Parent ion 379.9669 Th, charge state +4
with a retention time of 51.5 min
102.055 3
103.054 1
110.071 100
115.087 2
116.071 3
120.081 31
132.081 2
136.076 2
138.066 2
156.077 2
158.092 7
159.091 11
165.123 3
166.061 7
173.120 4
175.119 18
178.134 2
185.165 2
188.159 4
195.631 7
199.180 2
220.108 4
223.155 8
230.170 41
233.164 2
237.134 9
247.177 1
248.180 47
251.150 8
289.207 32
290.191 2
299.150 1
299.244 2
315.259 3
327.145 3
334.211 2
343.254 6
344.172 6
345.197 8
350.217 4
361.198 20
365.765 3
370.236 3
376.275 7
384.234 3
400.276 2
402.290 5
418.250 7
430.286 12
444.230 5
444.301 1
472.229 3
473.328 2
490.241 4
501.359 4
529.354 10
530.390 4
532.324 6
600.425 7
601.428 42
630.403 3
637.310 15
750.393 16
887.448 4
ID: (+229.16)-TSIVHLFEWR
How sure: very strong, 99%
Modified residues: a TMT 6/10/11-plex tag on the N-terminus
Molecular formula: C69[13C]4H110N17[15N]O17
Backbone bonds with an ion: 7 of 9
Residues the ladder does not order: T1-S2, I3-V4
Annotation: y1 = 175.119, y2 = 361.198, y3 = 490.241, y4 = 637.310, y5 = 750.393, y6 = 887.448, y6 2+ = 444.230, b2 = 418.250, b4 = 630.403, b5 2+ = 384.234, y1-NH3 = 158.092, y2-NH3 = 344.172, y3-H2O = 472.229, internal HL-CO = 223.155, internal VH = 237.134, internal HL = 251.150, internal IVH = 350.217, immonium E = 102.055, immonium H = 110.071, immonium F = 120.081, immonium W = 159.091, whole tag = 230.170

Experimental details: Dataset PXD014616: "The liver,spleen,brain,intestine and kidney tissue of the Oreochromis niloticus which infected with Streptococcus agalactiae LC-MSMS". The material is from Oreochromis niloticus niloticus. Nile tilapia were infected with a virulent Streptococcus agalactiae strain (HN016) or its attenuated passage-derived strain (YM001), alongside uninfected controls, to study how the pathogen causes acute meningitis. Host tissues were analysed by TMT-labelled quantitative proteomics with high-pH peptide fractionation. Sample conditions: fraction: 10. Protease for the digest: trypsin. These are HCD spectra acquired on Q Exactive.